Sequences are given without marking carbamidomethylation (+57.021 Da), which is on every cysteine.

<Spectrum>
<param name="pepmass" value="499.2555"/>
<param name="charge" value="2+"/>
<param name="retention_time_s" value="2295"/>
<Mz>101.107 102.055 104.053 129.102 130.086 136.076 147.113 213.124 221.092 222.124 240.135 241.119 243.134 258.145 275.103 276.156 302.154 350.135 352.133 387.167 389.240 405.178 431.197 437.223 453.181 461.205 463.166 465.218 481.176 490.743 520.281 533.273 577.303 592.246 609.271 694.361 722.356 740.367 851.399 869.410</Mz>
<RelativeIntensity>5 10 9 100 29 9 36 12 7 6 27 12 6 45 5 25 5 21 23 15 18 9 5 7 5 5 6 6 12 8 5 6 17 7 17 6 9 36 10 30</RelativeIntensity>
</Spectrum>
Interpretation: KEYGMIEK
Confidence in the match: firm
Modified residues: none
Elemental formula: C44H72N10O14S
Precursor mass error: +1.4 ppm
Intensity explained: 89%
Backbone bonds with an ion: 7 of 7
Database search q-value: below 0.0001
Species: Fusobacterium nucleatum
Observed mass: 996.496 Da
Peak identities: 147.113: y1; 276.156: y2; 389.240: y3; 520.281: y4; 577.303: y5; 740.367: y6; 869.410: y7; 258.145: b2; 609.271: b5; 722.356: b6; 851.399: b7; 129.102: y1-H2O; 130.086: y1-NH3; 240.135: b2-H2O; 241.119: b2-NH3; 461.205: b4-NH3; 592.246: b5-NH3; 101.107: a1; 694.361: a6; 490.743: precursor-NH3^2+; 221.092: int YG; 243.134: int IE; 302.154: int GMI; 350.135: int EYG; 352.133: int YGM; 431.197: int GMIE; 465.218: int YGMI; 481.176: int EYGM; 102.055: imm E; 104.053: imm M; 136.076: imm Y

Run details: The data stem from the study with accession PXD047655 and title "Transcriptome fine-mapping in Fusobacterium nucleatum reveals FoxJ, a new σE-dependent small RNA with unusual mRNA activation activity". Sample source (organism): Fusobacterium nucleatum subsp. nucleatum ATCC 23726. Experimental condition: strain: ATCC 23726; material: cells; genome: NZ_CP028109.1. The proteins were cleaved with trypsin. The fragmentation method was HCD, and the measurements were made on Orbitrap Fusion.